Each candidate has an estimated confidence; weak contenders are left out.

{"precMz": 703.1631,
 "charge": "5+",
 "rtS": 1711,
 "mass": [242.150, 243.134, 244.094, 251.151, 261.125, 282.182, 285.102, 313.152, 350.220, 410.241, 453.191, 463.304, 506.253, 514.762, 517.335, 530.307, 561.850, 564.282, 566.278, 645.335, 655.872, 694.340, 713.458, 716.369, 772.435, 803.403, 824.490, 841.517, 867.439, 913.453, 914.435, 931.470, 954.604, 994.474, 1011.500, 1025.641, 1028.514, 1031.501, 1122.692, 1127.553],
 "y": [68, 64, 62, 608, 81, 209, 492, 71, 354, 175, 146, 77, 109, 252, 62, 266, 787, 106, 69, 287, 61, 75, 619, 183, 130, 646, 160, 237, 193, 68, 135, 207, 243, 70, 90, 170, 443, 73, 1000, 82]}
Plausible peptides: {"LHVLTQGKDGIFMSWKDQQSALPQSADNQLR": 0.90}
Modified residues: none; Molecular formula: C153H243N45O48S; Calculated monoisotopic mass: 3510.7678 Da; Precursor mass error: +3.2 ppm; Cleavages seen: 9 of 30
Annotation: QL internal 242.150, DQ internal 244.094, b2 251.151, ALP internal 282.182, PQS internal 313.152, b3 350.220, ALPQ internal 410.241, b4 463.304, y9-NH3^2+ 506.253, y9^2+ 514.762, y4 530.307, y5 645.335, y6 716.369, y7 803.403, y8-H2O 913.453, y8-NH3 914.435, y8 931.470, y9 1028.514

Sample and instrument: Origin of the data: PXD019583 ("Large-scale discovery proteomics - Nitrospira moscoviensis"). The sample originates from Nitrospira moscoviensis. Conditions of this sample: strain: M-1; genome: NZ_CP011801.1; material: cells; medium: NOB mineral salts medium with nitrite; setting: membrane bioreactor, steady state; extract: membrane protein fraction (DDM solubilised). Proteolysis was carried out with trypsin. Instrument: Q Exactive.